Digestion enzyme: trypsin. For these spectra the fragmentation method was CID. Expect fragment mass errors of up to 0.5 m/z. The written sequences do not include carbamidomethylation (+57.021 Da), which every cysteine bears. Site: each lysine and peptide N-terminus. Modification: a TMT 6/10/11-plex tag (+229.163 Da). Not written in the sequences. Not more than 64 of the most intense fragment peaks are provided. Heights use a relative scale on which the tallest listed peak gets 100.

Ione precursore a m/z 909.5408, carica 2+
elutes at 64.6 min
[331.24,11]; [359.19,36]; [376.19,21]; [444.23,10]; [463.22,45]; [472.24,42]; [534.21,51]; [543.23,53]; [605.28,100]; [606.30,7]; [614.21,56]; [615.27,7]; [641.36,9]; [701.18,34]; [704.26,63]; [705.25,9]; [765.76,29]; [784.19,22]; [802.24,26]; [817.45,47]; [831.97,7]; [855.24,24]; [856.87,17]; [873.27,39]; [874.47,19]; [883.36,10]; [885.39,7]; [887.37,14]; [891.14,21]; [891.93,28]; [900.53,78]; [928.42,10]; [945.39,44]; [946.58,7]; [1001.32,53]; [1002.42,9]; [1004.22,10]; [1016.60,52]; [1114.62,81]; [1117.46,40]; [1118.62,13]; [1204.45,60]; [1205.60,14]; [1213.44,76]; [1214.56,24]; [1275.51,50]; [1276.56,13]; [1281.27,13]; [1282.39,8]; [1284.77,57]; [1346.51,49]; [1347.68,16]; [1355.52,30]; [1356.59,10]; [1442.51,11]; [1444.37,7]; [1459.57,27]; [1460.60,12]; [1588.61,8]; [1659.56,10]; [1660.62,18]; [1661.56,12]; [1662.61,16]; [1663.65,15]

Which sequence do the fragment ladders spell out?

In neutral form, the 2+ precursor at m/z 909.5408 has a mass of 1817.067 Da.

y series (read from the C-terminus; start 19.018, water plus a proton):
y1 376.19: +357.17 = K(+229.16)
y2 463.22: +87.03 = S
y3 534.21: +70.99 = A
y4 605.28: +71.07 = A
y5 704.26: +98.98 = V
y6 817.45: +113.19 = L/I
y7 945.39: +127.94 = Q
y8 1016.60: +71.21 = A
y9 1117.46: +100.86 = T
y10 1204.45: +86.99 = S
y11 1275.51: +71.06 = A
y12 1346.51: +71.00 = A
y13 1459.57: +113.06 = L/I
Final y -> MH+: 358.50 = E with the terminal +229.16

b ions: N-terminus first, starting mass one proton (1.007):
b1 359.19: +358.18 = E with the terminal +229.16
b2 472.24: +113.05 = L/I
b3 543.23: +70.99 = A
b4 614.21: +70.98 = A
b5 701.18: +86.97 = S
b6 802.24: +101.06 = T
b7 873.27: +71.03 = A
b8 1001.32: +128.05 = Q
b9 1114.62: +113.30 = L/I
b10 1213.44: +98.82 = V
b11 1284.77: +71.33 = A
b12 1355.52: +70.75 = A
b13 1442.51: +86.99 = S
Whole peptide (MH+, less water) minus the last b ion: 357.55 = K(+229.16)

Peptide match EIAASTAQLVAASK; calc. mass 1817.066 Da. The mass differences alone cannot distinguish L from I.

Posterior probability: 99%
Peak assignments: 605.28 [y4+], 1114.62 [b9+], 900.53 [p-H2O++], 1213.44 [b10+], 704.26 [y5+], 1204.45 [y10+], 1284.77 [b11+], 614.21 [b4+], 1001.32 [b8+], 543.23 [b3+], 1016.60 [y8+], 534.21 [y3+], 1275.51 [y11+], 1346.51 [y12+], 817.45 [y6+], 463.22 [y2+], 945.39 [y7+], 472.24 [b2+], 1117.46 [y9+], 873.27 [b7+], 359.19 [b1+], 701.18 [b5+], 1355.52 [b12+], 1459.57 [y13+], 802.24 [b6+], 1214.56 [b10+ 13C], 855.24 [b7-H2O+], 784.19 [b6-H2O+], 376.19 [y1+], 1347.68 [y12+ 13C], 1205.60 [y10+ 13C], 1118.62 [y9+ 13C], 1276.56 [y11+ 13C], 1460.60 [y13+ 13C], 1442.51 [b13+], 331.24 [a1+], 1356.59 [b12+ 13C], 444.23 [a2+], 928.42 [y7-NH3+], 1002.42 [b8+ 13C], 705.25 [y5+ 13C], 615.27 [b4+ 13C], 946.58 [y7+ 13C], 606.30 [y4+ 13C]